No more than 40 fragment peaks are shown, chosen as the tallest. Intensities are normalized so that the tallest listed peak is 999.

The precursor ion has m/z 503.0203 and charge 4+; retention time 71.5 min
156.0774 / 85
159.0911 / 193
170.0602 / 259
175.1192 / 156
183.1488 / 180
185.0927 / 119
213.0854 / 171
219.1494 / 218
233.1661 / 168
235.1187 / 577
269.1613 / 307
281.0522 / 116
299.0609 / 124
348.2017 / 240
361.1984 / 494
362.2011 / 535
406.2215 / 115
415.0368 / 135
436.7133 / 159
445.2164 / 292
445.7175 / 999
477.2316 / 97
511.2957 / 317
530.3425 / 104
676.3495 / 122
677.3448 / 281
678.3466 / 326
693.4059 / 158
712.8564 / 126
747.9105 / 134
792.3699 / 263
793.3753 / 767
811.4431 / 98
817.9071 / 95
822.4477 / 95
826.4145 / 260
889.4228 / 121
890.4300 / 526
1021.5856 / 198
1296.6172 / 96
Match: WAEKPAFGTPLEEHLKR
Match confidence: high, 90%
Elemental formula: C93H141N25O25 | Precursor error: -0.5 ppm | Backbone bonds with an ion: 4 of 16 | Protein: Rho GTPase-activating protein 17 (Arhgap17, Q3UIA2) | Protein's organism: Mus musculus | Residues whose order the peaks leave open: W1-K4, P5-T9, P10-L11, E12-K16
Ion assignments: 159.0911 imm W, 175.1192 y1, 406.2215 y6++, 511.2957 y8++, 747.9105 y13++, 811.4431 y6, 1021.5856 y8

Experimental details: The sample was sourced from Mus musculus. The protease used was trypsin. Instrument: Orbitrap Exploris 480 (fragmentation by HCD).